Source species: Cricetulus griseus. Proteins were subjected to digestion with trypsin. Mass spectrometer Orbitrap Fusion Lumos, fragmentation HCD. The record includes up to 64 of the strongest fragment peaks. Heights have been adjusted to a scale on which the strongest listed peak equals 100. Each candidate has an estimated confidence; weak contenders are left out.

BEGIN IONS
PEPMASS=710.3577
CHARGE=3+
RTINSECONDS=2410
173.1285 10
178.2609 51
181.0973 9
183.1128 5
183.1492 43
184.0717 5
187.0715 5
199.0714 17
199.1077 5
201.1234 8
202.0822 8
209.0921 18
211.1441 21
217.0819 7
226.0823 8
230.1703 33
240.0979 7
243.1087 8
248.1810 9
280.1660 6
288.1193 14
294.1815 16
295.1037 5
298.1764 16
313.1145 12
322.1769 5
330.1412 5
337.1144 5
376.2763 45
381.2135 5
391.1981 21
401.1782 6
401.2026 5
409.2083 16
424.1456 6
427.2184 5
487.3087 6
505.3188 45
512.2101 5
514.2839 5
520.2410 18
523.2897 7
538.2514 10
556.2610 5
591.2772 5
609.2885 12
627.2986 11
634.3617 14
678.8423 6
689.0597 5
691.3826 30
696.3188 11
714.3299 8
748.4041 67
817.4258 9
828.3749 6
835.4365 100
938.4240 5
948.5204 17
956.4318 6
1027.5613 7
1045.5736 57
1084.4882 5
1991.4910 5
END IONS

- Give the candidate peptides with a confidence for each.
  1) EPLSEASNQQPLSGGEEK(+229.16)	99%

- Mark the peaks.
  376.2763 is y1 | 505.3188 is y2 | 634.3617 is y3 | 691.3826 is y4 | 748.4041 is y5 | 835.4365 is y6 | 948.5204 is y7 | 1045.5736 is y8 | 523.2897 is y8++ | 427.2184 is b4 | 556.2610 is b5 | 627.2986 is b6 | 714.3299 is b7 | 828.3749 is b8 | 956.4318 is b9 | 1084.4882 is b10 | 487.3087 is y2-H2O | 817.4258 is y6-H2O | 1027.5613 is y8-H2O | 514.2839 is y8-H2O++ | 209.0921 is b2-H2O | 322.1769 is b3-H2O | 409.2083 is b4-H2O | 538.2514 is b5-H2O | 609.2885 is b6-H2O | 696.3188 is b7-H2O | 938.4240 is b9-H2O | 199.1077 is a2 | 173.1285 is int(LS-CO) | 183.1128 is int(LS-H2O) | 183.1492 is int(PL-CO) | 184.0717 is int(SN-H2O) | 187.0715 is int(GE) | 199.0714 is int(SE-H2O) | 201.1234 is int(LS) | 202.0822 is int(SN) | 211.1441 is int(PL) | 217.0819 is int(SE) | 243.1087 is int(NQ) | 280.1660 is int(PLS-H2O) | 288.1193 is int(SEA) | 298.1764 is int(PLS) | 330.1412 is int(SNQ) | 401.1782 is int(ASNQ) | 401.2026 is int(LSEA) | 230.1703 is intact tag

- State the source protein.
  Anillin (Anln, A0A9J7JNQ8), residues 42 to 59; the same sequence is also encoded elsewhere (other genes: 4).